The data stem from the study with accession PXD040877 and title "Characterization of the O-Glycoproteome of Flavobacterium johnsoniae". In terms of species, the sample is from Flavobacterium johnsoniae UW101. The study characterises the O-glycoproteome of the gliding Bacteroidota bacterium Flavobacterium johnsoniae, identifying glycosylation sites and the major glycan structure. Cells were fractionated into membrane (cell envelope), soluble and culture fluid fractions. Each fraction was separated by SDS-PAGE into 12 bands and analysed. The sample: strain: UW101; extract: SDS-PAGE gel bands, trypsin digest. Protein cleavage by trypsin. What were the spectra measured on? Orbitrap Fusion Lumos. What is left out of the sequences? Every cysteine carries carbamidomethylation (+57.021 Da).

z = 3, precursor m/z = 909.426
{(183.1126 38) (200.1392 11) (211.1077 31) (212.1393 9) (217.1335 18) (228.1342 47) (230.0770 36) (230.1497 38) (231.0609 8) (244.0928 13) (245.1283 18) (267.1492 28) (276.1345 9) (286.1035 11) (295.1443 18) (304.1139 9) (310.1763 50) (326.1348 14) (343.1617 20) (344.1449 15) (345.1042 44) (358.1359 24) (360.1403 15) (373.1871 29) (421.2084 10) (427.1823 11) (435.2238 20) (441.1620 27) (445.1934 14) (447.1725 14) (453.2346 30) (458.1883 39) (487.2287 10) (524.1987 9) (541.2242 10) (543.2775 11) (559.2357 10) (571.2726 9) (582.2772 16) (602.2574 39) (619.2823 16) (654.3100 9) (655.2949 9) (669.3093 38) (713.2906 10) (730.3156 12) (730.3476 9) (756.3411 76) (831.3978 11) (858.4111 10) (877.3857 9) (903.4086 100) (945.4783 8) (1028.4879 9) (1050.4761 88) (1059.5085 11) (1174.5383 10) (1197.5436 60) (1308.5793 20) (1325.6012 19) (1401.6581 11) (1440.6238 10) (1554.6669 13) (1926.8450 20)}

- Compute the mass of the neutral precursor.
  M = (m/z − 1.00728) × 3 = 2725.256 Da.

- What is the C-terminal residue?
  Lysine, symbol K.

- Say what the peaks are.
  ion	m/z
a2	200.1392
b2-NH3	211.1077
internal-TK-H2O	212.1393
internal-PF-CO	217.1335
b2	228.1342
internal-ND	230.0770
internal-TK	230.1497
internal-DD	231.0609
internal-DQ	244.0928
internal-PF	245.1283
internal-FF-CO	267.1492
internal-FQ	276.1345
internal-SSE-H2O	286.1035
internal-FF	295.1443
internal-SSE	304.1139
y2	310.1763
b3-NH3	326.1348
b3	343.1617
internal-DDL	344.1449
internal-NDD	345.1042
internal-QND	358.1359
internal-SEE(+14.02)	360.1403
internal-PFQ	373.1871
y3-H2O	435.2238
b4-NH3	441.1620
internal-DDLT	445.1934
internal-SSEE(+14.02)	447.1725
y3	453.2346
b4	458.1883
internal-PFQN	487.2287
a5	543.2775
b5	571.2726
y4	582.2772
internal-PFQND	602.2574
b6-H2O	654.3100
b6-NH3	655.2949
y5	669.3093
internal-PFQNDQ	730.3156
y6	756.3411
y7	903.4086
y8	1050.4761
y9	1197.5436
y10-NH3	1308.5793
y10	1325.6012
b12	1401.6581
y11	1440.6238
y12	1554.6669
y15	1926.8450

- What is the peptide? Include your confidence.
  LNDDLTKPFQNDQFFFSSEE(+14.02)YK
Est. probability: 90%
Alternatives: -

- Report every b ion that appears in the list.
  b2, b3, b4, b5 and b12.

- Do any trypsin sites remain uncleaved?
  No missed cleavages.

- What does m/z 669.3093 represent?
  Ion: y5. m/z: 669.3093. Corresponds to the last 5 residues (SEEYK), charge 1+.

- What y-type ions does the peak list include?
  y2, y3, y4, y5, y6, y7, y8, y9, y10, y11, y12 and y15.